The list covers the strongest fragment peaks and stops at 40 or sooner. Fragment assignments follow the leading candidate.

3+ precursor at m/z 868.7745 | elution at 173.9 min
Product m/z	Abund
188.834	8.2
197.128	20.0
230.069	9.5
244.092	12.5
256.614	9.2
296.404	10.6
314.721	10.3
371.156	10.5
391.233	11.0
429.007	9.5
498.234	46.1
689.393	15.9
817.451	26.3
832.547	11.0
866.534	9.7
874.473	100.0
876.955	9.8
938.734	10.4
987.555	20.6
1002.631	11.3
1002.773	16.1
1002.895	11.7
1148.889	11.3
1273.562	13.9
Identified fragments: 689.393 (y7+), 817.451 (y9+ +GA), 874.473 (y10+ +G), 987.555 (y11+ +L), 244.092 (b2+ +NE)
Peptide: NEGTTMHFLTGTVEVLGGASGVTGLR (confidence 0.60)
Neutral mass: 2603.302 Da

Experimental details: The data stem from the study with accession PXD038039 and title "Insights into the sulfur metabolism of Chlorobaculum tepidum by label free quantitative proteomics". Sample species: Chlorobaculum tepidum TLS. Conditions of this sample: material: whole cell lysate; time: 40 hours post incubation. Enzyme used for proteolysis: trypsin. The fragments were produced by HCD.